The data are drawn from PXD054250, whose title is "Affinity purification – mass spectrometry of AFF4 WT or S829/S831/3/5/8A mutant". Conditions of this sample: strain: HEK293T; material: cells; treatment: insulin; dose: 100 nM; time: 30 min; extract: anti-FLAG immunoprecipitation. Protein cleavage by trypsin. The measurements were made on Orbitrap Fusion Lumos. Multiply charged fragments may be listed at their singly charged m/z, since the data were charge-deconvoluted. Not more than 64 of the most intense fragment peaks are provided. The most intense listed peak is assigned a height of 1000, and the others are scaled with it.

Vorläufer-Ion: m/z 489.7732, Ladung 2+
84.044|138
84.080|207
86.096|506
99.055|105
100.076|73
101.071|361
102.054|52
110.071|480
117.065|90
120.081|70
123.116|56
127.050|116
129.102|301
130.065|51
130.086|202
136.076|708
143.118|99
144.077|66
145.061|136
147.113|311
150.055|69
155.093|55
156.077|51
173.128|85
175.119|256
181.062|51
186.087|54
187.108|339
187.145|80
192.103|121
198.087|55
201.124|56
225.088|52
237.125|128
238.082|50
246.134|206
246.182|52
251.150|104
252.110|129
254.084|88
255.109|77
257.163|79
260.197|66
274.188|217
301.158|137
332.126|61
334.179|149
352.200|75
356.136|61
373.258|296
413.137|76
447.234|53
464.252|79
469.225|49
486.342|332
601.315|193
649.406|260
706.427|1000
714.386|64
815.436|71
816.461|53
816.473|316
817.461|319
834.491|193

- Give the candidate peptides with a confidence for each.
  GSQGYLVVR, 0.99

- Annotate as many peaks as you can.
  84.044 = imm(Q-NH3), 86.096 = imm(L/I), 101.071 = imm(Q), 117.065 = a2+, 127.050 = b2-H2O+, 136.076 = imm(Y), 145.061 = b2+, 175.119 = y1+, 186.087 = QG internal, 255.109 = b3-H2O+, 257.163 = y2-NH3+, 274.188 = y2+, 334.179 = GYL internal, 373.258 = y3+, 486.342 = y4+, 649.406 = y5+, 706.427 = y6+, 817.461 = y7-NH3+, 834.491 = y7+

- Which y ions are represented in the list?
  y1, y2, y3, y4, y5, y6 and y7.

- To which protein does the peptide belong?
  SUN domain-containing protein 1 (SUN1, O94901), residues 673 to 681.

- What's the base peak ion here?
  m/z 706.427: y6+, the last 6 residues (GYLVVR), charge 1+.

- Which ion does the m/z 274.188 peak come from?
  m/z 274.188 is due to y2+, that is, the last 2 residues (VR), charge 1+.